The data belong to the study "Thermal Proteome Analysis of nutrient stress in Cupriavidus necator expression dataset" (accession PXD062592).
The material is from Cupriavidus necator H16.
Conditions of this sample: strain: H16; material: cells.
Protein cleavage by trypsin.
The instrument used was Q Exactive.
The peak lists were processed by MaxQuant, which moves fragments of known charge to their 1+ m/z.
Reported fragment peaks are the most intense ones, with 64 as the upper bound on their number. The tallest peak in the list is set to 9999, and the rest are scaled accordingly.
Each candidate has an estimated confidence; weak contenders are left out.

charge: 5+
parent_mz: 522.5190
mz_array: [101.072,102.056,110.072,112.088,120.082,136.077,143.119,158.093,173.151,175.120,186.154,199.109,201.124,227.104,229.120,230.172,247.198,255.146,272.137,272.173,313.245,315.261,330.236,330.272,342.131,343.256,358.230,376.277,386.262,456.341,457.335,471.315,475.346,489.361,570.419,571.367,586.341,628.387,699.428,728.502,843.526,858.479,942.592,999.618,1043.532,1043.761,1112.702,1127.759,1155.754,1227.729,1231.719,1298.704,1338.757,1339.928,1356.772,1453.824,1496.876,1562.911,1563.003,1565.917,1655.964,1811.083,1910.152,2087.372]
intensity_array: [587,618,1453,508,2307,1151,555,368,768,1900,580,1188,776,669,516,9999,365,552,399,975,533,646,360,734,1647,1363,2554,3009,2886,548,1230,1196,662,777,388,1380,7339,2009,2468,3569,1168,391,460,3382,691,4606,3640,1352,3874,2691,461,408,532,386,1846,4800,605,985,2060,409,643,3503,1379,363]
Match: (tmt)-QLDIVK(tmt)PEDLGVDVK(tmt)PR
ID confidence: very strong, 99%
Calculated monoisotopic mass: 2607.5568 Da; Precursor mass error: +0.7 ppm; Explained intensity: 67%; Bond coverage: 15 of 16; From protein: Electron transfer flavoprotein subunit beta (fixA, Q0KDG0); Residues: 198-214; Taxon: Cupriavidus necator; Measured neutral mass: 2607.559 Da
Fragment ions:
mz,ion
230.172,cleaved tag
586.341,b3
1453.824,y11
1155.754,b6
1112.702,y8
728.502,y4
1811.083,y12
999.618,y7
1227.729,y9
358.230,b1
699.428,b4
175.120,y1
1356.772,y10
342.131,internal PED
1910.152,y13
1127.759,a6
457.335,internal VK(tmt)
471.315,b2
199.109,internal PE-28
843.526,y5
272.173,y2
201.124,internal LD-28
227.104,internal PE
102.056,Imm-E
1496.876,b9
101.072,Imm-Q
255.146,y2-17
1338.757,y10-18
229.120,internal LD
112.088,Imm-R-17
942.592,y6
570.419,internal IVK(tmt)
158.093,y1-17
330.236,a1